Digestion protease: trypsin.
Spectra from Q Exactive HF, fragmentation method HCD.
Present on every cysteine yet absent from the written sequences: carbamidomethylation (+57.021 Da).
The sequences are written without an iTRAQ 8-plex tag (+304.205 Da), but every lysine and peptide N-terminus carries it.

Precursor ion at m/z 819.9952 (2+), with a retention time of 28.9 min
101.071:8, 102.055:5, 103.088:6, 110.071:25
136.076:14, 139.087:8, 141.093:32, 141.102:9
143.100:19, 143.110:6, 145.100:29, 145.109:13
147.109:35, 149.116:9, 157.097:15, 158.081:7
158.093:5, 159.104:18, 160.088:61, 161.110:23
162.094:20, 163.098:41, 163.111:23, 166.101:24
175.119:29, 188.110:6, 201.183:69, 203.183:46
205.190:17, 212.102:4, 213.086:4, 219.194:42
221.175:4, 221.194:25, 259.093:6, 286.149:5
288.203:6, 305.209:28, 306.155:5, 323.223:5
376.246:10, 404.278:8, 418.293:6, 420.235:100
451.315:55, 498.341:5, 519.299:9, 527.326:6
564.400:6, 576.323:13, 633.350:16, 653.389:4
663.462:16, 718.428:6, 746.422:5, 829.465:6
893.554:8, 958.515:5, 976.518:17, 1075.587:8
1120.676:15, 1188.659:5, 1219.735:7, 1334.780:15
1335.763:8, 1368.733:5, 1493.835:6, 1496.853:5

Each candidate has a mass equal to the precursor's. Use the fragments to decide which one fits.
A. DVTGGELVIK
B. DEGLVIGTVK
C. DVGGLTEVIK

The answer is C. How many b and y ions match? 10 for A, 4 for B and 14 for C.

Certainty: 99%
Fragment ions:
102.055  Imm-E
305.209  whole tag
420.235  b1
451.315  y1
519.299  b2
564.400  y2
576.323  b3
633.350  b4
663.462  y3
718.428  a5
746.422  b5
829.465  b6-H2O
893.554  y5
958.515  b7-H2O
976.518  b7
1075.587  b8
1120.676  y8
1188.659  b9
1219.735  y9